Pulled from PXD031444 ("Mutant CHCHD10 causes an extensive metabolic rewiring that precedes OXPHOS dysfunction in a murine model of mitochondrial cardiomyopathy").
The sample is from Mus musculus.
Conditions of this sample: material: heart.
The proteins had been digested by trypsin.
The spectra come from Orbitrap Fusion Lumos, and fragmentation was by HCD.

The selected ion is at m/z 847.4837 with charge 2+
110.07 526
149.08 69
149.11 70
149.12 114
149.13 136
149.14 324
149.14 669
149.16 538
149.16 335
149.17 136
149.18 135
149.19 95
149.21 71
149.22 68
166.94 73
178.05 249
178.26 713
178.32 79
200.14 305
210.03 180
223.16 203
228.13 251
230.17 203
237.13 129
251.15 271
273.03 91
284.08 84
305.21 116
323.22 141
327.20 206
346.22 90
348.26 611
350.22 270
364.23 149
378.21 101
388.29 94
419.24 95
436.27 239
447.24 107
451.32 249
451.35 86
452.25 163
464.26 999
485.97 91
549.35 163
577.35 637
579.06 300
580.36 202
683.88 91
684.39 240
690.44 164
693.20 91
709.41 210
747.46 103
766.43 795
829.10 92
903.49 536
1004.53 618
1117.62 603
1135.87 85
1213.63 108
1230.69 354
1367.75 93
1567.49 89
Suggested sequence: NLVHIITHGEEK[TMTpro]
Estimated confidence: very high, 99%
Mods: a TMTpro tag on K12; Formula: C69[13C]7H125N19[15N]2O22; Precursor mass error: +2.6 ppm; Share of listed intensity explained: 56%; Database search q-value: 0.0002; Organism: Mus musculus; Residues the ladder does not order: N1-L2
Labelled peaks: [(464.26, "b4"), (766.43, "y4"), (577.35, "b5"), (1004.53, "y6"), (1117.62, "y7"), (903.49, "y5"), (110.07, "H immonium"), (1230.69, "y8"), (200.14, "a2"), (251.15, "int(HI)"), (350.22, "int(LVH)"), (228.13, "b2"), (451.32, "y1"), (684.39, "y9 2+"), (436.27, "a4"), (709.41, "y3"), (327.20, "b3"), (223.16, "int(HI-CO)"), (580.36, "y2"), (690.44, "b6"), (549.35, "a5"), (364.23, "int(HII)"), (237.13, "int(VH)"), (305.21, "tag ion"), (447.24, "b4-NH3"), (1367.75, "y9")]